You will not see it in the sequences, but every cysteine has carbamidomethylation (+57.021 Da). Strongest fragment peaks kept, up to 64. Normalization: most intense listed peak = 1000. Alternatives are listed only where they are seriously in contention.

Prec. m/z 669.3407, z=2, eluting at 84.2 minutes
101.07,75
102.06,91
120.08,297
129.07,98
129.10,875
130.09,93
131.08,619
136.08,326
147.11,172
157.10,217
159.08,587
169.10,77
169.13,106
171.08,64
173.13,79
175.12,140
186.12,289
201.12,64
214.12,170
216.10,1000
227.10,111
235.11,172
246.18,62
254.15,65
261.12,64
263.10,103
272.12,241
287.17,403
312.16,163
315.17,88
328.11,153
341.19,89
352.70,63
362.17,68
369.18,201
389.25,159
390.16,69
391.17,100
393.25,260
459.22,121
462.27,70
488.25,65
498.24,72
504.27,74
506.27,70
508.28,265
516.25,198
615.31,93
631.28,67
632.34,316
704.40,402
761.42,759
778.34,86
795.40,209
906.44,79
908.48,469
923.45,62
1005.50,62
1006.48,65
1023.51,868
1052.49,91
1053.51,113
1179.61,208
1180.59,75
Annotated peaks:
| m/z | ion |
|---|---|
| 147.11 | y1 |
| 246.18 | y2 |
| 393.25 | y3 |
| 508.28 | y4 |
| 704.40 | y6 |
| 352.70 | y6++ |
| 761.42 | y7 |
| 908.48 | y8 |
| 1023.51 | y9 |
| 1179.61 | y11 |
| 159.08 | b2 |
| 216.10 | b3 |
| 315.17 | b4 |
| 129.10 | y1-H2O |
| 130.09 | y1-NH3 |
| 1005.50 | y9-H2O |
| 1006.48 | y9-NH3 |
| 131.08 | a2 |
| 287.17 | a4 |
| 101.07 | int(AG-CO) |
| 129.07 | int(AG) |
| 157.10 | int(GV) |
| 235.11 | int(DF-CO) |
| 254.15 | int(GPV) |
| 263.10 | int(DF) |
| 272.12 | int(GVD) |
| 312.16 | int(PVD) |
| 362.17 | int(VDF) |
| 369.18 | int(GPVD) |
| 459.22 | int(PVDF) |
| 120.08 | Imm-F |
Matches:
  SAGVDFGPVDFVK - 0.99
Elemental formula: C62H92N14O19 | Share of listed intensity explained: 70% | Bonds covered: 10 of 12 | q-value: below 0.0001 | Taxon: Streptococcus mutans | Measured neutral mass: 1336.667 Da
Likely co-fragmented peptide: NVVNPDDVVEQYGADTLR, 3+, precursor 668.66. Ions: y1 175.12, b2 214.12, y3 389.25, y6 632.34, y7 795.40, y9 1052.49

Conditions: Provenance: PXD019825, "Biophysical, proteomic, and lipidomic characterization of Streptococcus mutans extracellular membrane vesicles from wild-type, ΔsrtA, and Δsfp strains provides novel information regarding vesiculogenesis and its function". Organism of origin: Streptococcus mutans serotype C. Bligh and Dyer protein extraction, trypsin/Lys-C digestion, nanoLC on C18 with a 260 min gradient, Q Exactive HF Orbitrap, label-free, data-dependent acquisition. Sample details: material: cytoplasmic membrane; medium: Terleckyj defined medium; genotype: srtA deletion. Protein cleavage by trypsin. Tandem mass spectra were obtained on Q Exactive HF.